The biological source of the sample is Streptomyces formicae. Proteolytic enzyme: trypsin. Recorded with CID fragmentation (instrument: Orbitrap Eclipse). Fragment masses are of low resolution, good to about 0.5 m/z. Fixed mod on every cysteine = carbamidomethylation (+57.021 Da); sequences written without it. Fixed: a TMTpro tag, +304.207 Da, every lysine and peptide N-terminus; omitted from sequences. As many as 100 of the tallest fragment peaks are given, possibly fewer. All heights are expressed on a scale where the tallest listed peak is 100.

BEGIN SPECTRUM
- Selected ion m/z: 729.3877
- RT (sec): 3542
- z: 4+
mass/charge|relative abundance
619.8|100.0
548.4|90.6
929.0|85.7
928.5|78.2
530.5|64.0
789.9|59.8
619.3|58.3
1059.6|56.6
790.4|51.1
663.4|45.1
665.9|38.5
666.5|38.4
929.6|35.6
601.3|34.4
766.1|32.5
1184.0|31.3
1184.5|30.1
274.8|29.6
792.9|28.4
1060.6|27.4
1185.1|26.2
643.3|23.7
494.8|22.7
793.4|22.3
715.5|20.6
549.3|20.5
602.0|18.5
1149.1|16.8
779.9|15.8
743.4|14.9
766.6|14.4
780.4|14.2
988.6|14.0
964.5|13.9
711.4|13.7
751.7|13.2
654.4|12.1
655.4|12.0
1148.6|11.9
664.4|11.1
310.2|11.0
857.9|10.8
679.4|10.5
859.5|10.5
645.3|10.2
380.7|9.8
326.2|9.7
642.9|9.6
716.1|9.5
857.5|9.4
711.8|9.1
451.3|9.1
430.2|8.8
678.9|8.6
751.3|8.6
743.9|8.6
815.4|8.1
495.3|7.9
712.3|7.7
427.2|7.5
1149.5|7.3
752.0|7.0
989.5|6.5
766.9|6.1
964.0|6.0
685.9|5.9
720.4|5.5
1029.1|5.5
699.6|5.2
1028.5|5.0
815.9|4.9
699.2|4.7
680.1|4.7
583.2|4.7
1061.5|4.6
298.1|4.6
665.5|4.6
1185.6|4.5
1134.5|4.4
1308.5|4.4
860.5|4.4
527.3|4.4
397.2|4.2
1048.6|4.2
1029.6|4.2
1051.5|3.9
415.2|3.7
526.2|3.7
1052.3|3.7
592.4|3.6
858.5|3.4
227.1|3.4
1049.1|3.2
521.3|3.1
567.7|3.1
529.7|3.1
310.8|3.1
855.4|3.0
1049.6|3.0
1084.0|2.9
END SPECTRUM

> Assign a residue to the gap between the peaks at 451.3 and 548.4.
Peak-to-peak difference 97.1; matches proline (P), residue mass 97.1.

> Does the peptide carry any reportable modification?
None to report.

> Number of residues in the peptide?
The peptide is 22 residues long.

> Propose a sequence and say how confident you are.
AESAPVEAPEAEVEPERAEAPK [near certain]

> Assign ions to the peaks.
451.3  y(1)
548.4  y(2)
274.8  y(2)^2
310.2  y(3)^2
665.9  y(9)^2
715.5  y(10)^2
779.9  y(11)^2
815.4  y(12)^2
928.5  y(14)^2
619.8  y(14)^3
964.0  y(15)^2
1028.5  y(16)^2
751.7  y(18)^3
592.4  b(3)
663.4  b(4)
859.5  b(6)
988.6  b(7)
1059.6  b(8)
678.9  b(11)^2
743.4  b(12)^2
792.9  b(13)^2
857.5  b(14)^2
1048.6  b(17)^2
1084.0  b(18)^2
1149.1  b(19)^2
1184.0  b(20)^2
645.3  b(4)-H2O
530.5  b(8)^2 or y(2)-H2O
601.3  y(8)^2 or y(3)-H2O
643.3  y(15)^3 or b(10)^2
549.3  y(2) M+1
664.4  b(4) M+1
860.5  b(6) M+1
989.5  b(7) M+1
1060.6  b(8) M+1

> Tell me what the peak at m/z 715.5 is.
That peak, m/z 715.5, is y(10)^2: the last 10 residues (VEPERAEAPK), charge 2+.

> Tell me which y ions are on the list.
y1, y2, y3, y9, y10, y11, y12, y14, y15, y16 and y18.